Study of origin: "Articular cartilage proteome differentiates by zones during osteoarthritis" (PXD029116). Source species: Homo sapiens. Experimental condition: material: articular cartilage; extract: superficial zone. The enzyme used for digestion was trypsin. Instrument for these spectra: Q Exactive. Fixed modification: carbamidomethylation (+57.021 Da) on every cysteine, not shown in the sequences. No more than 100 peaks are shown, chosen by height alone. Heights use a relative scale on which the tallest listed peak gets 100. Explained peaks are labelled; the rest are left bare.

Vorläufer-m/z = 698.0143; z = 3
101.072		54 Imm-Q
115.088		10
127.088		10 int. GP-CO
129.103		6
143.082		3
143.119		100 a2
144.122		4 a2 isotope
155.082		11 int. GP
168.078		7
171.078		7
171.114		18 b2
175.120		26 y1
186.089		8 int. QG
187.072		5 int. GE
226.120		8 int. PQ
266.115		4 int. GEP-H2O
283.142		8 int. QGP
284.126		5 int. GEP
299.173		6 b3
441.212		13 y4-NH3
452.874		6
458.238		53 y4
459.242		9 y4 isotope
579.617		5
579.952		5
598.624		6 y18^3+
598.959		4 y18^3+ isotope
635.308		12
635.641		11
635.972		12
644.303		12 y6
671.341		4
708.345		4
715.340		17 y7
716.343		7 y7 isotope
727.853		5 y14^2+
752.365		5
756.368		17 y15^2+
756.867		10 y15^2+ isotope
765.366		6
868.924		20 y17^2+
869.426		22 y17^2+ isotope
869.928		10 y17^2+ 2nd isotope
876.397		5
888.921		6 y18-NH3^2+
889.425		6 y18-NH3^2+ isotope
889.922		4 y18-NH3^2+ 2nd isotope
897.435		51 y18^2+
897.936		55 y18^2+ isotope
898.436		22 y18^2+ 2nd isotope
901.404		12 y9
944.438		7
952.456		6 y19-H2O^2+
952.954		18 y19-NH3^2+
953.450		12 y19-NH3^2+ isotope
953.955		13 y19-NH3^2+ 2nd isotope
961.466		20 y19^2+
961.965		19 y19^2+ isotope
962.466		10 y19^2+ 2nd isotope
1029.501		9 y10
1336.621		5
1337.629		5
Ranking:
  GIQGPQGPRGDKGEAGEPGER (confidence 99%)
Modified residues: none
Chemical formula: C85H138N30O32
Calculated mass: 2091.0093 Da
Mass error: +5.6 ppm
Protein's organism: Homo sapiens
Order not shown by the fragments: G1-I2, P5-Q6, P8-D11, G13-E14, G16-E17, P18-E20